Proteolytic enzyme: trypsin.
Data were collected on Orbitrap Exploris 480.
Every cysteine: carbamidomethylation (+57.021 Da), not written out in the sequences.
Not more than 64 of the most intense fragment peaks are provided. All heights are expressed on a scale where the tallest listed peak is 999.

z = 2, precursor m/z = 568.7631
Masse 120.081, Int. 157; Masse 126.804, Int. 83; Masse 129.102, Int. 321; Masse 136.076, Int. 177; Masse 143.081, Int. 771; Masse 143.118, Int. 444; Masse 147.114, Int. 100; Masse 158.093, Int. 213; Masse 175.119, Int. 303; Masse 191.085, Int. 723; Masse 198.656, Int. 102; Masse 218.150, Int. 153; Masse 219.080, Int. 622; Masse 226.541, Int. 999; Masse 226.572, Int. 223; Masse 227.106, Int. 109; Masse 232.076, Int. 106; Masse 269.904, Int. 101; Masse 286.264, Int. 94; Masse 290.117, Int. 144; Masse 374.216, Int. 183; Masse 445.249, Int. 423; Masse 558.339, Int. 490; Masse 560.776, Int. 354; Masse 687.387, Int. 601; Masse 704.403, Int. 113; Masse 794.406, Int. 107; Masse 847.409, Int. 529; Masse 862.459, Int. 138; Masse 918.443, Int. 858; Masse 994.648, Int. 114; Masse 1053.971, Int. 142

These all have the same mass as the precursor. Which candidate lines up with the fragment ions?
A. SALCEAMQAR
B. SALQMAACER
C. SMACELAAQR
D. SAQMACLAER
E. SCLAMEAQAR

Choose C, SMACELAAQR. Number of matched b and y ions: 2 for A, 1 for B, 9 for C, 1 for D and 3 for E.

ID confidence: 99%
Assigned peaks:
y1: 175.119
y3: 374.216
y4: 445.249
y5: 558.339
y6: 687.387
y7: 847.409
y8: 918.443
b2: 219.080
b3: 290.117
y1-17: 158.093
a2: 191.085
int(AA): 143.081
int(AC): 232.076